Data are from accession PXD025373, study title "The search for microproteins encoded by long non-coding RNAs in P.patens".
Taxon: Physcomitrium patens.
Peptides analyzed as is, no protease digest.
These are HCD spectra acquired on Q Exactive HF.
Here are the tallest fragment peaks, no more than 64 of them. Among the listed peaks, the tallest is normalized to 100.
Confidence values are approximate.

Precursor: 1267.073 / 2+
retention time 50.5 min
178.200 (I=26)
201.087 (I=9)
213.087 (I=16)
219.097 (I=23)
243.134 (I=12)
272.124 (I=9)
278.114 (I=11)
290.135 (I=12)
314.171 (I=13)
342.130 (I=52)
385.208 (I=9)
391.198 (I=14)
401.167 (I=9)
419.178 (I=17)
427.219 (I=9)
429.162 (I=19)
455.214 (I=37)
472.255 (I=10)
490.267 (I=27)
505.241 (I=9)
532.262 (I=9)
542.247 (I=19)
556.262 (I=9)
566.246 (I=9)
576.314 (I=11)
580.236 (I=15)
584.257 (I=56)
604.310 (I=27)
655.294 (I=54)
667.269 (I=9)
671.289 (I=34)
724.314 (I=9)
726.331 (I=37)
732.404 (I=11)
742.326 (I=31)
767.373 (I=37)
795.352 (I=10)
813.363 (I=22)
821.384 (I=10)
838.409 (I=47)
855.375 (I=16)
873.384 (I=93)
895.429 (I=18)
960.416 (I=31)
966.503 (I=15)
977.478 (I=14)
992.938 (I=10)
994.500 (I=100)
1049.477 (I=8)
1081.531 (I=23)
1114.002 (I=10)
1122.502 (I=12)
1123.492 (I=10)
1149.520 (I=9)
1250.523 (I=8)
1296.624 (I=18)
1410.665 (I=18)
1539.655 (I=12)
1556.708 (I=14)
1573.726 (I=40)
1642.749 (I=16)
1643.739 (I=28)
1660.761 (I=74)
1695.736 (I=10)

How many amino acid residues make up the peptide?
The peptide is 23 residues long.

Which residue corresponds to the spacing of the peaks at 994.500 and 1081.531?
The spacing of 87.031 matches serine (S), whose residue mass is 87.032.

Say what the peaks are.
- y2, 219.097
- y3, 290.135
- y4, 419.178
- y5, 532.262
- y8, 873.384
- y9, 960.416
- y14, 1539.655
- y16, 1695.736
- b3, 391.198
- b4, 490.267
- b5, 604.310
- b6, 767.373
- b7, 838.409
- b8, 895.429
- b9, 994.500
- b10, 1081.531
- b12, 1296.624
- b13, 1410.665
- b14, 1573.726
- b15, 1660.761
- b20++, 1122.502
- y2-H2O, 201.087
- y3-H2O, 272.124
- y4-H2O, 401.167
- y8-H2O, 855.375
- b4-H2O, 472.255
- b7-NH3, 821.384
- b9-NH3, 977.478
- b14-NH3, 1556.708
- b15-H2O, 1642.749
- b15-NH3, 1643.739
- b18-NH3++, 992.938
- b19-NH3++, 1049.477
- b20-NH3++, 1114.002
- b21-NH3++, 1149.520
- a5, 576.314
- a9, 966.503
- int(PD), 213.087
- int(EL), 243.134
- int(NY), 278.114
- int(LEA), 314.171
- int(PDE), 342.130
- int(LEAA), 385.208
- int(SPDE), 429.162
- int(PDEL), 455.214
- int(PDELE), 584.257
- int(PDELEA), 655.294

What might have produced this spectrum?
FDKVNYAGVSTNNYSPDELEAAE
Confidence: confident, 99%

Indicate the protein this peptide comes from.
Uncharacterized protein (LOC112273668, A0A2K1ITG5), residues 171 to 193; number of other genes with the same peptide: 1.

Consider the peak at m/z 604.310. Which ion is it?
mz=604.310; ion=b5; description=the first 5 residues (FDKVN), charge 1+

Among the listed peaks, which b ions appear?
b3, b4, b5, b6, b7, b8, b9, b10, b12, b13, b14, b15 and b20.

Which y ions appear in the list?
y2, y3, y4, y5, y8, y9, y14 and y16.